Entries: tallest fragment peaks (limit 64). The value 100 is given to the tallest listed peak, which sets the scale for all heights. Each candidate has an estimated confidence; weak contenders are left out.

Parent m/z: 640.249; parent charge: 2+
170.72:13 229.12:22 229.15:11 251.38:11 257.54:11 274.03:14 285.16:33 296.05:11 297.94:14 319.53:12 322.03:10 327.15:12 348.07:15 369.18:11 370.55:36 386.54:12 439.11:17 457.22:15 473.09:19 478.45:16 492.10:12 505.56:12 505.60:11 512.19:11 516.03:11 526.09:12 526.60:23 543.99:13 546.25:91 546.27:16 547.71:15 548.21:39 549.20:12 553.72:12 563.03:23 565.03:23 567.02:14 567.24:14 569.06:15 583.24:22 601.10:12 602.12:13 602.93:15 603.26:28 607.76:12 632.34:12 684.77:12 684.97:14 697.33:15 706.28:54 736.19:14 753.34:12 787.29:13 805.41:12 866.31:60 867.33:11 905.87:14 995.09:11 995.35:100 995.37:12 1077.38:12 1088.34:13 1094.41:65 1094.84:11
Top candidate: (cam)-GAVEC(cam)C(cam)PNC(cam)R (confidence 0.85)
Modified residues: carbamidomethylation on the N-terminus, carbamidomethylation on C5, carbamidomethylation on C6 and carbamidomethylation on C9; Elemental formula: C47H78N18O18S3; Calculated mass: 1278.4904 Da; Bonds covered: 6 of 9; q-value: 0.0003; From protein: DnaJ homolog subfamily A member 1 (DNAJA1, P31689); Neutral mass: 1278.483 Da
Annotation: 546.25: y4, 706.28: y5, 866.31: y6, 995.35: y7, 1094.41: y8, 547.71: y8(2+), 583.24: y9(2+), 285.16: b3, 1077.38: y8-NH3, 1088.34: b9-NH3

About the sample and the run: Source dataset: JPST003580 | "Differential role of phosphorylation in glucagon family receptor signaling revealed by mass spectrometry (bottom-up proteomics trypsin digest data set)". Sample: Homo sapiens. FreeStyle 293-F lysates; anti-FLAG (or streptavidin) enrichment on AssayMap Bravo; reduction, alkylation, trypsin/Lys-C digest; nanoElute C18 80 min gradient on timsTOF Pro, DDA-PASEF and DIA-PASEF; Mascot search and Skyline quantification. Experimental condition: strain: FreeStyle 293-F; material: cells; treatment: vehicle (DMSO); time: 10 min. Peptides were generated by digestion with trypsin.